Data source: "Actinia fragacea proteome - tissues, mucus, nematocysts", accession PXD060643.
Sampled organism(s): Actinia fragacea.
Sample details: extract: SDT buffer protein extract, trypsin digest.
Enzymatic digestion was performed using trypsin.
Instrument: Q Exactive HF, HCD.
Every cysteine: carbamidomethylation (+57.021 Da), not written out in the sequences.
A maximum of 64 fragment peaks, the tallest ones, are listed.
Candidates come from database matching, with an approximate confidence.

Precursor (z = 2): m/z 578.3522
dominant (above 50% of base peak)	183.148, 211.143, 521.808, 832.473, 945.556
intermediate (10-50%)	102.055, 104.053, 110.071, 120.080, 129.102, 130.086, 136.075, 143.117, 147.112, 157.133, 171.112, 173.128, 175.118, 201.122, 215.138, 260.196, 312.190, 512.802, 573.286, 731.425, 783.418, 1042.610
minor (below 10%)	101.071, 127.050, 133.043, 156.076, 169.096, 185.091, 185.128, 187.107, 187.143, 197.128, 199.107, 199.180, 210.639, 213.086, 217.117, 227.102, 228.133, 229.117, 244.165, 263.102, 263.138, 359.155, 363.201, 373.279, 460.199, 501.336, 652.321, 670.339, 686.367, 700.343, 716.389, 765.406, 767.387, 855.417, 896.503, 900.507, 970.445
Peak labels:
147.112	y1
260.196	y2
373.279	y3
501.336	y4
731.425	y6
832.473	y7
945.556	y8
1042.610	y9
521.808	y9^2
211.143	b2
783.418	b7
896.503	b8
129.102	y1-H2O
130.086	y1-NH3
512.802	y9-H2O^2
765.406	b7-H2O
183.148	a2
187.143	internal LT-CO
197.128	internal LT-H2O
215.138	internal LT
312.190	internal PLT
359.155	internal TEQ
460.199	internal TTEQ
670.339	internal PLTTEQ
101.071	Q immonium
102.055	E immonium
Rank 1: LPLTTEQILK
Confidence in the match: 99%
PTMs: none
Elemental formula: C53H94N12O16
Theoretical neutral mass: 1154.6911 Da
Intensity explained: 62%
Protein: Apoptotic chromatin condensation inducer in the nucleus-like isoform X1 (LOC116289686, A0A6P8H7U3)
Location: 909-918
Precursor neutral mass: 1154.690 Da
Termini: one end was not made by the enzyme
Order taken from the database: T5-E6